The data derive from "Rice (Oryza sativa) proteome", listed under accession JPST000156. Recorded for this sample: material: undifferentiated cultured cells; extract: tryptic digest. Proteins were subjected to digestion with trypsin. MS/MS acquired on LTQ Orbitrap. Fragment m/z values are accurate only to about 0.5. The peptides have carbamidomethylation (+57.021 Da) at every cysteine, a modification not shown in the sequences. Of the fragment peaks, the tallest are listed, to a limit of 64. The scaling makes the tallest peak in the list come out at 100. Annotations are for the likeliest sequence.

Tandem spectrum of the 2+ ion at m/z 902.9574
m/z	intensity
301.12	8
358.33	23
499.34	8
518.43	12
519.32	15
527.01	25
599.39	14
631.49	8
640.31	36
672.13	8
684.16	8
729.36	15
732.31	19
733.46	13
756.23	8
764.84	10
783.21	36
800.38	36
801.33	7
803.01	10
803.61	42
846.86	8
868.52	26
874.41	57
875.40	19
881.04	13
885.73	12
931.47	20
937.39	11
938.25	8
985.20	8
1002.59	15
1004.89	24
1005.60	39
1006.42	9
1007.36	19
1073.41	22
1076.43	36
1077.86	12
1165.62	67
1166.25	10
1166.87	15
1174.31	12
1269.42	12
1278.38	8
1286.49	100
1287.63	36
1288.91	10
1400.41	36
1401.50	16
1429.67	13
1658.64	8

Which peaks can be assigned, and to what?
[(301.12, "y3"), (358.33, "y4"), (518.43, "y5"), (631.49, "y6"), (732.31, "y7"), (803.61, "y8"), (874.41, "y9"), (1005.60, "y10"), (1076.43, "y11"), (1286.49, "y13"), (1400.41, "y14"), (764.84, "y15^2+"), (519.32, "b4"), (729.36, "b6"), (800.38, "b7"), (931.47, "b8"), (1002.59, "b9"), (1073.41, "b10"), (1174.31, "b11"), (1658.64, "b16"), (599.39, "b5-NH3"), (783.21, "b7-NH3"), (1429.67, "b13-H2O"), (801.33, "b7 isotope"), (875.40, "y9 isotope"), (1006.42, "y10 isotope"), (1401.50, "y14 isotope")]

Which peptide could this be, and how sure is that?
YLQNPLAMAATLCGPGK
Est. probability: 99%
Competing matches: n/a

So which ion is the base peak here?
That's y13 at m/z 1286.49, in other words the last 13 residues (PLAMAATLCGPGK), charge 1+.

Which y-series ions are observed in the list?
y3, y4, y5, y6, y7, y8, y9, y10, y11, y13, y14 and y15.

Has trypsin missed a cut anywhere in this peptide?
None.